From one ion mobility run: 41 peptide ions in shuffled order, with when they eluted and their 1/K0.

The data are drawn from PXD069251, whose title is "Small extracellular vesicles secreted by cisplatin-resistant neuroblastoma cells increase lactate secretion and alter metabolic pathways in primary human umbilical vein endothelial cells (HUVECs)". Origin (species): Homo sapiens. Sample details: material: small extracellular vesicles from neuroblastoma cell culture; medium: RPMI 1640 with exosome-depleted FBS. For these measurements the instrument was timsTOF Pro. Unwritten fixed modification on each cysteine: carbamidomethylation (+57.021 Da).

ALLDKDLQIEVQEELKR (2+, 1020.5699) RT 37.0 min; 1/K0 = 1.265
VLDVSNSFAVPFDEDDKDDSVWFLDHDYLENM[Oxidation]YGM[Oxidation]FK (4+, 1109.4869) RT 54.1 min; 1/K0 = 1.150
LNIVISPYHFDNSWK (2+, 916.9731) RT 41.3 min; 1/K0 = 1.121
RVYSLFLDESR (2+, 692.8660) RT 29.8 min; 1/K0 = 0.986
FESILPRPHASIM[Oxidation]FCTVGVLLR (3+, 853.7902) RT 45.0 min; 1/K0 = 1.005
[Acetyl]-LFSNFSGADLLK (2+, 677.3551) RT 54.7 min; 1/K0 = 0.982
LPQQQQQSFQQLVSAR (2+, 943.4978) RT 30.9 min; 1/K0 = 1.149
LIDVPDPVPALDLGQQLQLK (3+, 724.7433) RT 54.7 min; 1/K0 = 0.904
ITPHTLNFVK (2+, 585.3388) RT 22.1 min; 1/K0 = 0.939
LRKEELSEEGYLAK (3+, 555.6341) RT 17.2 min; 1/K0 = 0.858
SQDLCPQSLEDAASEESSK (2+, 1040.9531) RT 29.3 min; 1/K0 = 1.160
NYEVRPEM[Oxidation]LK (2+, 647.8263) RT 16.0 min; 1/K0 = 0.964
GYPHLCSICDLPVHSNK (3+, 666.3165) RT 26.9 min; 1/K0 = 0.917
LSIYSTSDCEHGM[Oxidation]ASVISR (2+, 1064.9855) RT 24.7 min; 1/K0 = 1.239
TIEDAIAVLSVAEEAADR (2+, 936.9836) RT 53.8 min; 1/K0 = 1.235
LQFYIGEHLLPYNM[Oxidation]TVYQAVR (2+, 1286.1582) RT 46.3 min; 1/K0 = 1.382
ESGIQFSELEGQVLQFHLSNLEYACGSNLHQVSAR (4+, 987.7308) RT 50.4 min; 1/K0 = 1.115
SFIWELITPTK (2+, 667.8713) RT 51.0 min; 1/K0 = 0.951
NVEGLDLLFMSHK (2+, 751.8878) RT 42.9 min; 1/K0 = 1.065
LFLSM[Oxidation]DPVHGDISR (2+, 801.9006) RT 29.2 min; 1/K0 = 1.023
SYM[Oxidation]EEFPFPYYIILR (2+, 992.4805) RT 58.5 min; 1/K0 = 1.148
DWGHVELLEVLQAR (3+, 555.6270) RT 49.3 min; 1/K0 = 0.848
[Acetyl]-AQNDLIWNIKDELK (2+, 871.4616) RT 41.8 min; 1/K0 = 1.156
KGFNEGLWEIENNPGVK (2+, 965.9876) RT 33.7 min; 1/K0 = 1.144
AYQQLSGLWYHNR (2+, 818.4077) RT 29.6 min; 1/K0 = 1.084
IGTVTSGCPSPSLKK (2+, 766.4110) RT 15.3 min; 1/K0 = 1.074
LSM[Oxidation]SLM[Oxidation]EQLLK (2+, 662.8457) RT 29.5 min; 1/K0 = 0.967
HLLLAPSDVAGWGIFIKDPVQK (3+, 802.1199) RT 48.6 min; 1/K0 = 1.055
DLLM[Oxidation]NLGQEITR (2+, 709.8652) RT 44.0 min; 1/K0 = 0.974
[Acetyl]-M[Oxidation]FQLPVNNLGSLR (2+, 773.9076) RT 50.7 min; 1/K0 = 1.038
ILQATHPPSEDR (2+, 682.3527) RT 12.0 min; 1/K0 = 0.986
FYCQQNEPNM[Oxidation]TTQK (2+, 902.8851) RT 12.5 min; 1/K0 = 1.071
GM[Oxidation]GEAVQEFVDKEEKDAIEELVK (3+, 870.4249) RT 46.8 min; 1/K0 = 1.058
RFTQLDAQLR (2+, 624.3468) RT 21.0 min; 1/K0 = 0.951
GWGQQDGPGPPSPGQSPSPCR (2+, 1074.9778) RT 22.1 min; 1/K0 = 1.144
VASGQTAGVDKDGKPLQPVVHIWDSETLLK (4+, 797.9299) RT 37.9 min; 1/K0 = 1.070
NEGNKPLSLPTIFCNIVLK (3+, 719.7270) RT 51.2 min; 1/K0 = 0.864
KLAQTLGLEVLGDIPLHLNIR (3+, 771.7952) RT 52.1 min; 1/K0 = 1.047
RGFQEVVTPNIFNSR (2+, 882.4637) RT 34.6 min; 1/K0 = 1.108
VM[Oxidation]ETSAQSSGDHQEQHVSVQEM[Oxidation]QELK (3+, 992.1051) RT 14.0 min; 1/K0 = 1.060
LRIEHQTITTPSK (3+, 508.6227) RT 14.7 min; 1/K0 = 0.789